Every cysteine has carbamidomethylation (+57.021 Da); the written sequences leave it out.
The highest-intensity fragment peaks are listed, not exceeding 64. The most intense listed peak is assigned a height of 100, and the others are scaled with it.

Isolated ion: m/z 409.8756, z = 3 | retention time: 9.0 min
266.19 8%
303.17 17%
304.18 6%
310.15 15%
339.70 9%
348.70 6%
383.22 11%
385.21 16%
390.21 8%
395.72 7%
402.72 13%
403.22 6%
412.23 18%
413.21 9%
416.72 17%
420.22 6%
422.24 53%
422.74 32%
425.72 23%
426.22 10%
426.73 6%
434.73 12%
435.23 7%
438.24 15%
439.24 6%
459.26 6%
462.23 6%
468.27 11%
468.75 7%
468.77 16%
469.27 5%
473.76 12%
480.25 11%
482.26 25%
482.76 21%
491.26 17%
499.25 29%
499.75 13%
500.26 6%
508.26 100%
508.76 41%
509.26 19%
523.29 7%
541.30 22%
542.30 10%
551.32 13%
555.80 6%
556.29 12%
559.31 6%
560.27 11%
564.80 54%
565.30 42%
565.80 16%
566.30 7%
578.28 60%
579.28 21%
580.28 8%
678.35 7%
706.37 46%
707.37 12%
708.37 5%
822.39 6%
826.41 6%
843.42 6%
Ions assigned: {"y2 +HF": 303.17, "y3 +S": 390.21, "y4 +T": 491.26, "y5 +S": 578.28, "y6 +K": 706.37, "y7 +H": 843.42, "y7++": 422.24, "y9++ +GD": 508.26, "y10++ +I": 564.80, "b4": 385.21, "y5-H2O": 560.27, "y7-NH3": 826.41, "y5 isotope": 579.28, "y6 isotope": 707.37}
Top hit: VIGDHKSTSHF
Assignment confidence: 0.99
Competing matches: none close
Modified residues: none
Intensity explained: 40%
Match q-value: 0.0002
Taxon: Homo sapiens
Order taken from the database: G3-D4, H10-F11

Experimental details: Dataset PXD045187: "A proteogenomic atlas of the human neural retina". The biological material was derived from Homo sapiens. Proteogenomic atlas of the healthy human neural retina, combining long-read RNA sequencing, whole-genome sequencing and shotgun proteomics to find novel transcript and protein isoforms. Neural retina from three donors without visual impairment was digested with several proteases to maximise coverage and searched against a custom database of predicted novel open reading frames. Digestion enzyme: chymotrypsin. The instrument in this experiment was timsTOF Pro 2. Low-resolution MS/MS; allow 0.5 m/z on fragment masses.